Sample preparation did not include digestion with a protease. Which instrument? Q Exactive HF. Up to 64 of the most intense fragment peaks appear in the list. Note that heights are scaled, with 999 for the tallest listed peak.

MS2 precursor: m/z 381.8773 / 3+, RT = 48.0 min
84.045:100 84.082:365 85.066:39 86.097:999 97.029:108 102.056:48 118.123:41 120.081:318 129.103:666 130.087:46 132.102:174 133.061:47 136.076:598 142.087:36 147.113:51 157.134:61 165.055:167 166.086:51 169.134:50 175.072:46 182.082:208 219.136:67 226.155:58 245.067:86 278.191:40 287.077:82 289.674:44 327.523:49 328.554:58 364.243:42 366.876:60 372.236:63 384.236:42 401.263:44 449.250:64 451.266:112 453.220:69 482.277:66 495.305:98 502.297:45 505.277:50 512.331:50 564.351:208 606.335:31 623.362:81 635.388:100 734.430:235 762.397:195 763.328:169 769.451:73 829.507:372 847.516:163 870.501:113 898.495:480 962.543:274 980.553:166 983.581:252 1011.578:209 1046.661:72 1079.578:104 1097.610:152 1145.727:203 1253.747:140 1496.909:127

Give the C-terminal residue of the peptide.
It is tyrosine (Y).

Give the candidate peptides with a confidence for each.
SRKSFKLDY
Estimated confidence: 99%

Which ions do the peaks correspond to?
86.097 -> imm L/I | 136.076 -> imm Y | 829.507 -> b7-18 | 84.082 -> imm K-17 | 120.081 -> imm F | 962.543 -> b8 | 734.430 -> b6 | 182.082 -> y1 | 847.516 -> b7 | 372.236 -> b3 | 606.335 -> b5

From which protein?
N-acyl-phosphatidylethanolamine-hydrolyzing phospholipase D (NAPEPLD, Q6IQ20), residues 40 to 48.

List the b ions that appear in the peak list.
b3, b5, b6, b7 and b8.

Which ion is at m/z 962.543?
The identity of the m/z 962.543 peak is b8: the first 8 residues (SRKSFKLD), charge 1+.